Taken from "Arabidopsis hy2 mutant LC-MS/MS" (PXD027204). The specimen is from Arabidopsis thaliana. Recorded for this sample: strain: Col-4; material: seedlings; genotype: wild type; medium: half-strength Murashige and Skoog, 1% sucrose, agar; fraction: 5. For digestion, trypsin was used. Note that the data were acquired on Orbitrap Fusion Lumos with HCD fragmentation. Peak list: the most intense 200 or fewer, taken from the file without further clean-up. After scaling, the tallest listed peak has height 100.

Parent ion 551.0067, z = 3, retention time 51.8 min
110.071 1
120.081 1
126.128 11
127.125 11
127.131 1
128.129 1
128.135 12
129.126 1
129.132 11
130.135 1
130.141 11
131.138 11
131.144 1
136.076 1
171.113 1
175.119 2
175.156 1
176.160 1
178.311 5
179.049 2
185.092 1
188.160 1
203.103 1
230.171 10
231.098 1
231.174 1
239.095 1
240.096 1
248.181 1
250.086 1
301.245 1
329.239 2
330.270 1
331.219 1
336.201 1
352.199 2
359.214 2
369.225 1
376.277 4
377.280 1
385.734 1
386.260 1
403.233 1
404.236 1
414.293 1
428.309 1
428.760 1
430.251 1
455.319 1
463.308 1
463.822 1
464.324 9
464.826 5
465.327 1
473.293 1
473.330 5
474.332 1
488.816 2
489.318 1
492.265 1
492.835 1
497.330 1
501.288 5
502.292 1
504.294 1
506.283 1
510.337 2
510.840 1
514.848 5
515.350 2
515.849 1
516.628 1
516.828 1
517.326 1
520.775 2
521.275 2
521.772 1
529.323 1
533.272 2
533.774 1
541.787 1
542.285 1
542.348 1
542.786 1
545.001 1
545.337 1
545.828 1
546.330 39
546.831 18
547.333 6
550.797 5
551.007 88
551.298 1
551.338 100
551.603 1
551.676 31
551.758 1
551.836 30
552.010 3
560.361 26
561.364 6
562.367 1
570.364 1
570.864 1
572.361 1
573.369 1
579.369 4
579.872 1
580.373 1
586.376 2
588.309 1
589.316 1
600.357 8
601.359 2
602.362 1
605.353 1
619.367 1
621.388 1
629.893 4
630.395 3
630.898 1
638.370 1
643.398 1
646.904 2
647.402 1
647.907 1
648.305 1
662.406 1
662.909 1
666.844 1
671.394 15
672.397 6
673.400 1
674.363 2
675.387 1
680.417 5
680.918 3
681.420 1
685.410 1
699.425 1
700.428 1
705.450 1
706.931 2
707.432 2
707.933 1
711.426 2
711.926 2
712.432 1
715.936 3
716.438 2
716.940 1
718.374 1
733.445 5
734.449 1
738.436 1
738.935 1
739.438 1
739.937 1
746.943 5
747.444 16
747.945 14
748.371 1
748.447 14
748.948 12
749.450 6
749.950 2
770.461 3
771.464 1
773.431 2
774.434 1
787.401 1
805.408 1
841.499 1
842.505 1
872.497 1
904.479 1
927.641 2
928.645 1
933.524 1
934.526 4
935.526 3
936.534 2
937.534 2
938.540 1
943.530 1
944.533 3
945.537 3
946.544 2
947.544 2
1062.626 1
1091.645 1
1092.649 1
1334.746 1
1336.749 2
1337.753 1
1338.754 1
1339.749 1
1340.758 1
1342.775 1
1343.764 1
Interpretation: (+229.16)-EFLK(+229.16)DPSK(+229.16), confident, 99%
PTMs: a TMT 6/10/11-plex tag on the N-terminus, a TMT 6/10/11-plex tag on K4 and a TMT 6/10/11-plex tag on K8; Formula: C68[13C]12H130N13[15N]3O20; Calculated monoisotopic mass: 1649.9961 Da; Precursor error: +1.3 ppm; Share of listed intensity explained: 57%; Bonds covered: 7 of 7; Measured neutral mass: 1649.998 Da; Stretches of unproven order: none
Interpreted peaks: 376.28 (y1), 463.31 (y2), 560.36 (y3), 675.39 (y4), 516.83 (y5(2+)), 646.90 (y7(2+)), 359.21 (b1), 506.28 (b2), 619.37 (b3), 488.82 (b4(2+)), 1091.65 (b5), 546.33 (b5(2+)), 638.37 (b7(2+)), 542.35 (y3-18), 331.22 (a1), 545.00 (parent-18(3+)), 551.01 (parent(3+)), 586.38 (int(LK(+229.16)D)), 733.45 (int(FLK(+229.16)D)), 120.08 (F immonium), 230.17 (whole tag), 126.13 (reporter), 127.13 (reporter), 127.13 (reporter), 128.13 (reporter), 128.14 (reporter), 129.13 (reporter), 129.13 (reporter), 130.14 (reporter), 130.14 (reporter), 131.14 (reporter), 131.14 (reporter), 231.17 (whole tag M+1), 377.28 (y1 M+1), 489.32 (b4(2+) M+1), 517.33 (y5(2+) M+1), 545.34 (parent-18(3+) M+1), 546.83 (b5(2+) M+1), 547.33 (b5(2+) M+2), 551.34 (parent(3+) M+1), 551.68 (parent(3+) M+2), 552.01 (parent(3+) M+3), 561.36 (y3 M+1), 562.37 (y3 M+2), 647.40 (y7(2+) M+1), 647.91 (y7(2+) M+2), 734.45 (int(FLK(+229.16)D) M+1), 1092.65 (b5 M+1)